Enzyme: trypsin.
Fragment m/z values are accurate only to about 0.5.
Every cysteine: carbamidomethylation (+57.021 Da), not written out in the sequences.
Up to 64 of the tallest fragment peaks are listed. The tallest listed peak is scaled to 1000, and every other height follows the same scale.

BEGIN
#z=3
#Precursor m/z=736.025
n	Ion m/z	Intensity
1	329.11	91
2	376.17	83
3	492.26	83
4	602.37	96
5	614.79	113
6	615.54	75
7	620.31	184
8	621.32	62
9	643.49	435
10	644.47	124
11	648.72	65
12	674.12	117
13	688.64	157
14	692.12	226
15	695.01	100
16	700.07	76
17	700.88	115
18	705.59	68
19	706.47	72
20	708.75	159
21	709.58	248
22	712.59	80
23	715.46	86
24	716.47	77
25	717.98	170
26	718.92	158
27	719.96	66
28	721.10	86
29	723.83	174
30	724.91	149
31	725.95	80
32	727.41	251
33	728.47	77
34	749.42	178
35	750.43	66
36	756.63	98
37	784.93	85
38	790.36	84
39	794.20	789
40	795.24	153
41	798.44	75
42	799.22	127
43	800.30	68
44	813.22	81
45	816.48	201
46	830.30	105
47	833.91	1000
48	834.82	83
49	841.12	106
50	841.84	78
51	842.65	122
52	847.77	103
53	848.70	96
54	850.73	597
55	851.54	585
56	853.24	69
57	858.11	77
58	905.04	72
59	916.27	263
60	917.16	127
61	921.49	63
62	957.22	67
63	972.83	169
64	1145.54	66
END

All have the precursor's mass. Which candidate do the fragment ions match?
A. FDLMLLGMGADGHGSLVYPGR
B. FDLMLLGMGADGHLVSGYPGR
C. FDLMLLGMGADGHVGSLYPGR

Option C, FDLMLLGMGADGHVGSLYPGR. Ion matches (b and y): 15 for A, 15 for B and 17 for C.

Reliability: 0.99
Peaks accounted for: 329.11 (y3), 376.17 (b3), 492.26 (y4), 602.37 (b5-18 or b12-18^2), 614.79 (y12^2), 620.31 (b5), 621.32 (b5 isotope), 643.49 (y13^2), 700.07 (y14-18^2), 708.75 (y14^2), 715.46 (b6-18), 749.42 (y7), 750.43 (y7 isotope), 790.36 (b7), 794.20 (y16^2), 850.73 (y17^2), 858.11 (b17^2), 916.27 (y18^2), 921.49 (b8), 972.83 (y19^2)